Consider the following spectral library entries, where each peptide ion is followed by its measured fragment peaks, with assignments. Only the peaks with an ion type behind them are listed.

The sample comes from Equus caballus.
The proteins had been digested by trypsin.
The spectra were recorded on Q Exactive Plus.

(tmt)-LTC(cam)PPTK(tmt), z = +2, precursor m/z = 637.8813
133.043 5 Imm-C(cam)
230.170 100 cleaved tag
315.259 16 a1
343.254 23 b1
376.275 32 y1
444.303 8 b2
459.317 6 y2-H2O
574.380 11 y3
576.331 8 a3
604.338 11 b3
671.428 26 y4
831.470 6 y5
932.500 10 y6
Confidence: highly likely, 95%